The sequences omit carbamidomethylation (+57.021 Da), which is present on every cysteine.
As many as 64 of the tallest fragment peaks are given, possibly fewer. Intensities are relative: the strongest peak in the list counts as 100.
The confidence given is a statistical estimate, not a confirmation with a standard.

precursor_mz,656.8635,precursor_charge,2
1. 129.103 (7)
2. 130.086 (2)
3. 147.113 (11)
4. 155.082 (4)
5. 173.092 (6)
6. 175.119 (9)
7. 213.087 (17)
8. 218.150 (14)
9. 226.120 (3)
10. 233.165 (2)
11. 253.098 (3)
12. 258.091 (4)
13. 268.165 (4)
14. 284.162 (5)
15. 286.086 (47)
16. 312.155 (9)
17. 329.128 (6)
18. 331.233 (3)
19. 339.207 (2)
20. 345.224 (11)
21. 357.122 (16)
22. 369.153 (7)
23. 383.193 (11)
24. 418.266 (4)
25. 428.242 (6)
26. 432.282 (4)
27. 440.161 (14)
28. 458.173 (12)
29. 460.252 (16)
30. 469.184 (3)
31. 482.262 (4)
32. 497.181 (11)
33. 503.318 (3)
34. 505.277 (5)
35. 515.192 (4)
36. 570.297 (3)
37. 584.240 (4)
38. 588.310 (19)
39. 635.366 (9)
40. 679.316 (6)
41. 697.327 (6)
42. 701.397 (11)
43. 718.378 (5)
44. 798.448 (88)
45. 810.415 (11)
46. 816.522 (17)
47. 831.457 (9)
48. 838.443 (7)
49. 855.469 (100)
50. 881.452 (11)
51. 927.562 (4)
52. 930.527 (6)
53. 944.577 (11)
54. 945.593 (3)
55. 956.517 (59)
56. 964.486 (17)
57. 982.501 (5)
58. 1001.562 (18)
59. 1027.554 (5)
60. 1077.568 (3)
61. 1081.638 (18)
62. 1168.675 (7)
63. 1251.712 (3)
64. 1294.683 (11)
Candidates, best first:
* (carb)-TSHQSLLATIAK (75%)
Observed mass: 1311.712 Da
What each peak is: y(1)-18 = 129.103; y(1)-17 = 130.086; y(1) = 147.113; y(2) = 218.150; y(3) = 331.233; b(3) = 369.153; y(4) = 432.282; y(5) = 503.318; b(5) = 584.240; b(6)-18 = 679.316; b(6) = 697.327; b(7) = 810.415; y(8) = 816.522; b(8) = 881.452; y(9)-17 = 927.562; y(9) = 944.577; b(9)-18 = 964.486; b(9) = 982.501; b(10)-18 = 1077.568; y(10) = 1081.638; y(11) = 1168.675

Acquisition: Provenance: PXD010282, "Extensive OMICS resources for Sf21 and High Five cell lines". The study's record names Spodoptera frugiperda and Trichoplusia ni. Sample details: strain: High Five; material: cells; extract: tryptic peptides, high pH reversed-phase prefractionated; method: MaxQuant Andromeda peak list, HCD FTMS. For digestion, trypsin was used. Fragment m/z values are singly charged equivalents where a charge could be assigned, and as recorded otherwise.